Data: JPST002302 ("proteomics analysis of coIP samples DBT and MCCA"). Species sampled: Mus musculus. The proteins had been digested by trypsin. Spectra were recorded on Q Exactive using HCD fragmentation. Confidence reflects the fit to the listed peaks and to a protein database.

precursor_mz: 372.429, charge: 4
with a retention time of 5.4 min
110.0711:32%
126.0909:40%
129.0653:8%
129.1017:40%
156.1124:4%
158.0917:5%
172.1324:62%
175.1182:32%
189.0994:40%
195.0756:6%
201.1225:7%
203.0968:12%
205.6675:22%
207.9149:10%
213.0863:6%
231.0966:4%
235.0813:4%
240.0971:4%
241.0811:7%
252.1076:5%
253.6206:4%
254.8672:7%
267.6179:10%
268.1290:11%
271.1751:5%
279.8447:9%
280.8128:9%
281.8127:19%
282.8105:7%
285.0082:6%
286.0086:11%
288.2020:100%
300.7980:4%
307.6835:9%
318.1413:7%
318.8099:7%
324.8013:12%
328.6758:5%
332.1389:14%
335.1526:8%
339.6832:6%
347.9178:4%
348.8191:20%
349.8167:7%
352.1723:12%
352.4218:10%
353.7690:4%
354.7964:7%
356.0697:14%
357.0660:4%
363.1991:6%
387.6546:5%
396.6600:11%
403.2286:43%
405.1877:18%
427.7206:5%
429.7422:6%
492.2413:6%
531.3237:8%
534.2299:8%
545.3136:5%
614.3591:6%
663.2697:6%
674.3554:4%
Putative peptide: [+42.0106]-KNHEEEM[+15.9949]KDLR - toss-up / K[+42.0106]NHEEEM[+15.9949]KDLR - toss-up
Protein: Keratin, type I cytoskeletal 10 (KRT10, P13645) | Taxon: Homo sapiens | Observed mass: 1485.687 Da
Marked peaks (top candidate): 288.2020 y2, 403.2286 y3, 110.0711 immonium H, 175.1182 y1, 405.1877 b3-17, 332.1389 b5-17^2+, 203.0968 b3-17^2+, 268.1290 b2-17, 396.6600 b6-17^2+, 267.6179 b4-17^2+, 307.6835 y5-64^2+, 534.2299 b4-17, 531.3237 y4, 663.2697 b5-17, 339.6832 y5^2+, 614.3591 y5-64, 158.0917 y1-17, 271.1751 y2-17